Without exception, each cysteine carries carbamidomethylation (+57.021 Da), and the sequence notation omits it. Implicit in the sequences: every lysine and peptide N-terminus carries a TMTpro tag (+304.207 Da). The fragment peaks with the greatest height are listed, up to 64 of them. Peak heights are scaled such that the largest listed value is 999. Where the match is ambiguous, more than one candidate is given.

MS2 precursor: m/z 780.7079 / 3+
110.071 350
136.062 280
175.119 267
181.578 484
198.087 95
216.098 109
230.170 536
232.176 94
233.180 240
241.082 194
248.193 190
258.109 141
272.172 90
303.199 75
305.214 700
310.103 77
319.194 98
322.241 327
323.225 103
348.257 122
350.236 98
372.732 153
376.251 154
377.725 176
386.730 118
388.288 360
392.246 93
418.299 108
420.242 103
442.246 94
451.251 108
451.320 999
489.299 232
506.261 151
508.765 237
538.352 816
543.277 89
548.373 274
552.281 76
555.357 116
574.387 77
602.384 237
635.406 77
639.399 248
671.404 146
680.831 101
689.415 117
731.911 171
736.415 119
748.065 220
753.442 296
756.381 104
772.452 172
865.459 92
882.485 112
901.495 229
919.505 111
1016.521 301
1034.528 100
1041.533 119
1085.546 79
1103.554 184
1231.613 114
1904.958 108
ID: PSLST(+79.97)EDSQEENTSK
Conf.: 80%
Next best: PSLS(+79.97)TEDSQEENTSK, 15%
Protein match: FYN-binding protein 1 (Fyb1, O35601); Position in protein: 200-214; Protein's organism: Mus musculus; Observed mass: 2339.102 Da
Annotated peaks under the best match: cleaved tag (305.214), y1 (451.320), b2 (489.299), y2 (538.352), a3 (574.387), b3 (602.384), y3 (639.399), b4-H2O (671.404), b4 (689.415), y4-NH3 (736.415), y4 (753.442), b5-H3PO4 (772.452), y5-NH3 (865.459), y5 (882.485), b6-H3PO4 (901.495), b7-H3PO4 (1016.521), b8-H3PO4 (1103.554), b9-H3PO4 (1231.613)

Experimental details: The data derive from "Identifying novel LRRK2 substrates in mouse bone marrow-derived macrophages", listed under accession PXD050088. Sample organism: Mus musculus. Sample conditions: material: bone marrow-derived macrophages. Cleavage enzyme: trypsin. The spectra come from Orbitrap Eclipse, and fragmentation was by HCD.